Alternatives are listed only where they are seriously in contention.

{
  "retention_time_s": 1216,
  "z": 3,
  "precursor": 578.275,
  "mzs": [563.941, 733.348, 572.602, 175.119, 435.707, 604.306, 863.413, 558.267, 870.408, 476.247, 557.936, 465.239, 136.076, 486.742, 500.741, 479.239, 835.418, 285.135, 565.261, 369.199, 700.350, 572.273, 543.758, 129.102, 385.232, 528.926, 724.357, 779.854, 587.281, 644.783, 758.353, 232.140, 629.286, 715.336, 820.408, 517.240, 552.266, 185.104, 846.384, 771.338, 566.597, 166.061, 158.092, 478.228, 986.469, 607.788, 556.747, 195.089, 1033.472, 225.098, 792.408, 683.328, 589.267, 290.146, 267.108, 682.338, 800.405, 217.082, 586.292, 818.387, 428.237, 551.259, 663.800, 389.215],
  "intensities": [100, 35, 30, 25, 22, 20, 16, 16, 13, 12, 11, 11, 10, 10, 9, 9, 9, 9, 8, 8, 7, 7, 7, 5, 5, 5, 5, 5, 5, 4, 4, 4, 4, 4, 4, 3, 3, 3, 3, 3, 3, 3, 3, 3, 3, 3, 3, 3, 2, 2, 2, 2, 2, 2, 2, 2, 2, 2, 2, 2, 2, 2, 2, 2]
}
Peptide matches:
  RGGR[+0.9840]QGSYHEQSVDR: 0.75
  R[+0.9840]GGRQGSYHEQSVDR: 0.10
From protein: Filaggrin (FLG, P20930); Protein's organism: Homo sapiens
Ion assignments for the first candidate: 733.348 -> y6 | 572.602 -> parent-NH3^3+ | 175.119 -> y1 | 435.707 -> y7^2+ | 604.306 -> y5 | 863.413 -> b8 | 870.408 -> y7 | 476.247 -> y4 | 136.076 -> Y immonium | 500.741 -> b9^2+ | 835.418 -> a8 | 565.261 -> b10^2+ | 700.350 -> b7 | 572.273 -> parent-H2O^3+ | 779.854 -> b14^2+ | 587.281 -> y5-NH3 | 644.783 -> y11-NH3^2+ | 629.286 -> b11^2+ | 715.336 -> y6-H2O | 517.240 -> y8^2+ | 846.384 -> b8-NH3 | 771.338 -> b14-NH3^2+ | 158.092 -> y1-NH3 | 556.747 -> b10-NH3^2+ | 1033.472 -> y8 | 683.328 -> b7-NH3 | 589.267 -> y10^2+ | 290.146 -> y2 | 267.108 -> internal HE | 682.338 -> b7-H2O | 586.292 -> y5-H2O | 428.237 -> b4 | 663.800 -> b12-H2O^2+ | 389.215 -> y3

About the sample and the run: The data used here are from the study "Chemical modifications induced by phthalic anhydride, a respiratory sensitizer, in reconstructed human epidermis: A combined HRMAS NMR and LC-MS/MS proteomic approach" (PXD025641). Biological source: Homo sapiens. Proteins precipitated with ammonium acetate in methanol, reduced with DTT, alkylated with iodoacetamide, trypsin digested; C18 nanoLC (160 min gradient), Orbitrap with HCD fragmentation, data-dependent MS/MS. Recorded for this sample: material: reconstructed human epidermis. Enzymatic digestion was performed using trypsin. The data come from Q Exactive HF.